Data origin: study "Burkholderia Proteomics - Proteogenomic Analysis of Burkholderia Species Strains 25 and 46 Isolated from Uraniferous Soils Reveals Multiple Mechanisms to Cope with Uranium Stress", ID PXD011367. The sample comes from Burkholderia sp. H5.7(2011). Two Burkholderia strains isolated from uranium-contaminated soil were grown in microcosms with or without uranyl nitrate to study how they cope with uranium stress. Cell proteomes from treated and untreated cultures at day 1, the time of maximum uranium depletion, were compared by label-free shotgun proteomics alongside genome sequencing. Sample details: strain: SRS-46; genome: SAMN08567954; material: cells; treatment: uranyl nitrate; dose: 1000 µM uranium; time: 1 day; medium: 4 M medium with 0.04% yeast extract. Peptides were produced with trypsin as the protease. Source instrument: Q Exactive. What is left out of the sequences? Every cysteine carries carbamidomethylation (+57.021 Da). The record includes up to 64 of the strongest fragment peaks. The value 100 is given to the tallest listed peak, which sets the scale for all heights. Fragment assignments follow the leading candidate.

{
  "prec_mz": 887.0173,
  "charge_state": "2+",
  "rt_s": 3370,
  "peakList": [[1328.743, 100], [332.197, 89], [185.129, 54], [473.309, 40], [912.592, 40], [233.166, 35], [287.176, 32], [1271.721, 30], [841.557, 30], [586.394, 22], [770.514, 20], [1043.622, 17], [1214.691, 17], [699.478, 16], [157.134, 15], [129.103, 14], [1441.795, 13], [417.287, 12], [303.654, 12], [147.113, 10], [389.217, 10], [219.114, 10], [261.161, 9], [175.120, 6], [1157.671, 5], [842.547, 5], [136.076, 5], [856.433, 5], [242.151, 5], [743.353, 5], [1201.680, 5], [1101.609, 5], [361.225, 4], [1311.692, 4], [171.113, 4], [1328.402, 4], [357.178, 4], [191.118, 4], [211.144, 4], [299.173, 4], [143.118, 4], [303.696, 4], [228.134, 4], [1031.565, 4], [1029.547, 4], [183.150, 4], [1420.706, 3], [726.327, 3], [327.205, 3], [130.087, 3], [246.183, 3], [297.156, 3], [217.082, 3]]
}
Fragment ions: 147.113 (y1 +K), 246.183 (y2 +V), 473.309 (y5 +GGL), 586.394 (y6 +I), 699.478 (y7 +L), 770.514 (y8 +A), 841.557 (y9 +A), 912.592 (y10 +A), 1043.622 (y11 +M), 1157.671 (y12 +N), 1214.691 (y13 +G), 1271.721 (y14 +G), 1328.743 (y15 +G), 185.129 (b2 +IA), 332.197 (b3 +F), 129.103 (y1-H2O), 130.087 (y1-NH3), 157.134 (a2), 143.118 (internal-IG-CO), 171.113 (internal-IG), 191.118 (internal-AF-CO), 219.114 (internal-AF), 228.134 (internal-IGG), 233.166 (internal-FI-CO), 261.161 (internal-FI), 327.205 (internal-AAAL), 389.217 (internal-AFIG)
Putative peptide: IAFIGGGNMAAALIGGLVK
Estimated confidence: very likely, 90%
Mods: none | Elemental formula: C81H137N21O21S | Error: +10.3 ppm | Backbone bonds with an ion: 15 of 18 | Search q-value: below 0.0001 | Residues whose order the peaks leave open: I1-A2, G15-L17